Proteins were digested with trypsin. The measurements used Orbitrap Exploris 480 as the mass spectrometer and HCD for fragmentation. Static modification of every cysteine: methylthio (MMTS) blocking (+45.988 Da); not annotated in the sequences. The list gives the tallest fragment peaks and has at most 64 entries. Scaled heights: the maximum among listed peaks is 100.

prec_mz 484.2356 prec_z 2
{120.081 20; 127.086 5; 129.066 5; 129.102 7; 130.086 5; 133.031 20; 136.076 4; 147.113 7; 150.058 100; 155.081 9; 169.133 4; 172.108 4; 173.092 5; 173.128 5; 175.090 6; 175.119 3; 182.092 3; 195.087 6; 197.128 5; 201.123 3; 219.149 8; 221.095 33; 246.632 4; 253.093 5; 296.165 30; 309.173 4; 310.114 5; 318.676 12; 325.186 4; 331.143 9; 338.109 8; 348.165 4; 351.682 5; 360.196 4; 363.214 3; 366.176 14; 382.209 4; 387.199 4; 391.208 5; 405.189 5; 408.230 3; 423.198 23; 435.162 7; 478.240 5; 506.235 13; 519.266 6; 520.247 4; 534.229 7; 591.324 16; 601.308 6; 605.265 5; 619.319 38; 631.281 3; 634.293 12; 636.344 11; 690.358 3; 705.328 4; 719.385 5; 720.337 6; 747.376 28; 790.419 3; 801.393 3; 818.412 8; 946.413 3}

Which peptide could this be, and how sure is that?
1) IDHGPVQAM	0.99

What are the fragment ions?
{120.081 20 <unassigned>; 127.086 5 <int GP-CO>; 129.066 5 <unassigned>; 129.102 7 <unassigned>; 130.086 5 <unassigned>; 133.031 20 <unassigned>; 136.076 4 <unassigned>; 147.113 7 <unassigned>; 150.058 100 <y1>; 155.081 9 <int GP>; 169.133 4 <int PV-CO>; 172.108 4 <unassigned>; 173.092 5 <unassigned>; 173.128 5 <unassigned>; 175.090 6 <unassigned>; 175.119 3 <unassigned>; 182.092 3 <unassigned>; 195.087 6 <int HG>; 197.128 5 <int PV>; 201.123 3 <a2>; 219.149 8 <unassigned>; 221.095 33 <y2>; 246.632 4 <unassigned>; 253.093 5 <int DH>; 296.165 30 <unassigned>; 309.173 4 <unassigned>; 310.114 5 <int DHG>; 318.676 12 <unassigned>; 325.186 4 <int PVQ>; 331.143 9 <y3-H2O>; 338.109 8 <unassigned>; 348.165 4 <b3-H2O>; 351.682 5 <unassigned>; 360.196 4 <unassigned>; 363.214 3 <unassigned>; 366.176 14 <b3>; 382.209 4 <int GPVQ>; 387.199 4 <unassigned>; 391.208 5 <int HGPV>; 405.189 5 <b4-H2O>; 408.230 3 <unassigned>; 423.198 23 <b4>; 435.162 7 <unassigned>; 478.240 5 <unassigned>; 506.235 13 <unassigned>; 519.266 6 <unassigned>; 520.247 4 <b5>; 534.229 7 <unassigned>; 591.324 16 <a6>; 601.308 6 <b6-H2O>; 605.265 5 <unassigned>; 619.319 38 <b6>; 631.281 3 <unassigned>; 634.293 12 <unassigned>; 636.344 11 <unassigned>; 690.358 3 <unassigned>; 705.328 4 <unassigned>; 719.385 5 <a7>; 720.337 6 <unassigned>; 747.376 28 <b7>; 790.419 3 <a8>; 801.393 3 <b8-NH3>; 818.412 8 <b8>; 946.413 3 <unassigned>}

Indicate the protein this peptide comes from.
NPH3 domain-containing protein (Mp_5g17270, A0AAF6BJA3), residues 3 to 11 (shared; other genes: 1).

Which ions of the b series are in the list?
b3, b4, b5, b6, b7 and b8.